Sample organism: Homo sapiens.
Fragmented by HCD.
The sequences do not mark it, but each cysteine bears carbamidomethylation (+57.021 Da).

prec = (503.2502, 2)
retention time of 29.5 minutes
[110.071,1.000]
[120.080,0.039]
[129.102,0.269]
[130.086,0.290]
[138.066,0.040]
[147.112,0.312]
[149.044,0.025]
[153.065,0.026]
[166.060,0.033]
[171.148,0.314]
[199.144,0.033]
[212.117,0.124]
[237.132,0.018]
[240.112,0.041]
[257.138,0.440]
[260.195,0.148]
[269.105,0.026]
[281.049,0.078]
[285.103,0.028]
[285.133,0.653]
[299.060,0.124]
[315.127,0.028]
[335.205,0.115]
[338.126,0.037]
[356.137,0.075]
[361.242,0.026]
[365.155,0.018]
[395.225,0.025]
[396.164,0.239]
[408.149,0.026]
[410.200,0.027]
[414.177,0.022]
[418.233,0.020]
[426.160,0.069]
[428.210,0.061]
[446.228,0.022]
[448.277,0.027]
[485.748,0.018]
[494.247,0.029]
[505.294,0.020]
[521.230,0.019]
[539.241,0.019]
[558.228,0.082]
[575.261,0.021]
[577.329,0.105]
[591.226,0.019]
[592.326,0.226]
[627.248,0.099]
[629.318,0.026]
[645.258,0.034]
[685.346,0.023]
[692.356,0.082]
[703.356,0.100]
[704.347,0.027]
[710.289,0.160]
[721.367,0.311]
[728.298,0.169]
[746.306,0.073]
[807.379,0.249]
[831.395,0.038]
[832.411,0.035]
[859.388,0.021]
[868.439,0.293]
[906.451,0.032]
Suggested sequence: HFESGSTLK 99%
Monoisotopic mass: 1004.4927 Da; Share of listed intensity explained: 69%; Cleavages seen: 8 of 8; Observed mass: 1004.486 Da
Fragment matches:
[110.071,1.000] H immonium
[120.080,0.039] F immonium
[129.102,0.269] y1-H2O+
[130.086,0.290] y1-NH3+
[138.066,0.040] n/a
[147.112,0.312] y1+
[149.044,0.025] n/a
[153.065,0.026] n/a
[166.060,0.033] n/a
[171.148,0.314] n/a
[199.144,0.033] n/a
[212.117,0.124] n/a
[237.132,0.018] n/a
[240.112,0.041] n/a
[257.138,0.440] a2+
[260.195,0.148] y2+
[269.105,0.026] n/a
[281.049,0.078] n/a
[285.103,0.028] n/a
[285.133,0.653] b2+
[299.060,0.124] n/a
[315.127,0.028] n/a
[335.205,0.115] n/a
[338.126,0.037] n/a
[356.137,0.075] n/a
[361.242,0.026] y3+
[365.155,0.018] n/a
[395.225,0.025] n/a
[396.164,0.239] b3-H2O+
[408.149,0.026] n/a
[410.200,0.027] n/a
[414.177,0.022] b3+
[418.233,0.020] n/a
[426.160,0.069] n/a
[428.210,0.061] n/a
[446.228,0.022] n/a
[448.277,0.027] y4+
[485.748,0.018] n/a
[494.247,0.029] precursor-H2O++
[505.294,0.020] y5+
[521.230,0.019] n/a
[539.241,0.019] n/a
[558.228,0.082] b5+
[575.261,0.021] n/a
[577.329,0.105] n/a
[591.226,0.019] n/a
[592.326,0.226] y6+
[627.248,0.099] b6-H2O+
[629.318,0.026] n/a
[645.258,0.034] b6+
[685.346,0.023] n/a
[692.356,0.082] n/a
[703.356,0.100] y7-H2O+
[704.347,0.027] y7-NH3+
[710.289,0.160] n/a
[721.367,0.311] y7+
[728.298,0.169] b7-H2O+
[746.306,0.073] b7+
[807.379,0.249] n/a
[831.395,0.038] a8+
[832.411,0.035] n/a
[859.388,0.021] b8+
[868.439,0.293] y8+
[906.451,0.032] n/a